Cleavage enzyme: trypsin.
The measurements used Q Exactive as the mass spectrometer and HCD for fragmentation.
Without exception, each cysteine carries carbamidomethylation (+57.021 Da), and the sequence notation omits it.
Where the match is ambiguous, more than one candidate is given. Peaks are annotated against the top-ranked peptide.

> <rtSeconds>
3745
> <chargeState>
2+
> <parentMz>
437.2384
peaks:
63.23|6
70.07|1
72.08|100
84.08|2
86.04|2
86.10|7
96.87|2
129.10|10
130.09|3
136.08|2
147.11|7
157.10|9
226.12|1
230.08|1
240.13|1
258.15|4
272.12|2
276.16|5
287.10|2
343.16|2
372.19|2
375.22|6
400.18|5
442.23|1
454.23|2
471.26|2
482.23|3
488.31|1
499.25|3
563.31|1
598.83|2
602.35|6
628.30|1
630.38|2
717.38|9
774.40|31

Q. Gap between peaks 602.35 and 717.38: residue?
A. The spacing of 115.03 matches aspartate (D), whose residue mass is 115.03.

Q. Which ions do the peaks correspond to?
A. 147.11: y1, 276.16: y2, 375.22: y3, 488.31: y4, 602.35: y5, 717.38: y6, 774.40: y7, 157.10: b2, 272.12: b3, 499.25: b5, 130.09: y1-NH3, 258.15: y2-H2O, 482.23: b5-NH3, 129.10: a2, 471.26: a5, 230.08: internal-DN, 287.10: internal-GDN, 343.16: internal-DNL, 400.18: internal-GDNL, 442.23: internal-DNLV, 72.08: imm V, 84.08: imm K-NH3, 86.10: imm L/I

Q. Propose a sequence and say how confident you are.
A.
* VGDNLVEK	0.99

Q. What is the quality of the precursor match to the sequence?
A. From the calculated m/z, 437.2374, an error of +2.2 ppm follows.

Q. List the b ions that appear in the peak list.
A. b2, b3 and b5.

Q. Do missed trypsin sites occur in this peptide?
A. Zero missed sites.

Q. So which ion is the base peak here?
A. Identity of m/z 72.08: imm V - the immonium ion of valine.